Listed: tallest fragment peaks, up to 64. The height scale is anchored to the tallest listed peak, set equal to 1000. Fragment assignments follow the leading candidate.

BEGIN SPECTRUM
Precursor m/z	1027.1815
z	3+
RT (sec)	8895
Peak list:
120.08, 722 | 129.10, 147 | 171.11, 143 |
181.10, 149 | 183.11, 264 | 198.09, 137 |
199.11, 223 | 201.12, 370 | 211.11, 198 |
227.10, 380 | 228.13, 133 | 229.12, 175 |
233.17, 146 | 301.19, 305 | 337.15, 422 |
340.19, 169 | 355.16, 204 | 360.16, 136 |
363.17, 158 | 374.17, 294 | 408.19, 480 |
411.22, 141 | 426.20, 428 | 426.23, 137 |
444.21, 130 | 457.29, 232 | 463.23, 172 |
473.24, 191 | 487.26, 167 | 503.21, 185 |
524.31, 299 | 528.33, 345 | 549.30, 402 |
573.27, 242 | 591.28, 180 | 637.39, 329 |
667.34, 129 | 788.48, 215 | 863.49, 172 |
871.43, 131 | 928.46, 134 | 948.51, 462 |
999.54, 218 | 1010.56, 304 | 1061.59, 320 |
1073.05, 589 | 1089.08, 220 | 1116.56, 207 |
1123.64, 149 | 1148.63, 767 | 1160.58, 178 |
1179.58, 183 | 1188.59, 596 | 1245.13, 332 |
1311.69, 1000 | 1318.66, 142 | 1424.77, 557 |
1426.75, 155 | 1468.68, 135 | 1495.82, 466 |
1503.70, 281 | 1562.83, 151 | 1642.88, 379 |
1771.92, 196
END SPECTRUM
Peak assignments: 301.19 y3 +PGK, 457.29 y4 +R, 528.33 y5 +A, 788.48 y7 +FI, 948.51 y8 +C[Carbamidomethyl], 1061.59 y9 +L, 1148.63 y10 +S, 1311.69 y11 +Y, 1424.77 y12 +L, 1495.82 y13 +A, 1642.88 y14 +F, 1771.92 y15 +E, 1073.05 y18^2 +PEF, 1116.56 y19^2 +S, 1188.59 y21^2 +GS, 1245.13 y22^2 +I, 1318.66 y23^2 +F, 229.12 b2 +EV, 444.21 b5 +GSA, 591.28 b6 +F, 129.10 y1-H2O, 1179.58 y21-H2O^2, 211.11 b2-H2O, 355.16 b4-H2O, 426.20 b5-H2O, 573.27 b6-H2O, 201.12 a2, 171.11 internal-IG, 199.11 internal-PE-CO, 227.10 internal-PE, 363.17 internal-GSAF, 374.17 internal-PEF, 503.21 internal-PEFE, 120.08 immonium F
Proposed peptides:
1. EVGSAFIGSSPEFEFALYSLC[Carbamidomethyl]FIARPGK 0.99
Modified residues: carbamidomethylation on C21
Chemical formula: C143H211N33O41S
Precursor error: +2.1 ppm
Cleavages seen: 18 of 27
From protein: Uridylate-specific endoribonuclease (ENDOU, P21128)
Observed mass: 3078.523 Da

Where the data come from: Source species: Homo sapiens. Sample conditions: material: stimulated saliva; extract: LysC and trypsin digest; method: nano-LC C18 reversed phase, Q Exactive HF, top12 DDA HCD. Cleaved with trypsin. Precursors were fragmented using HCD.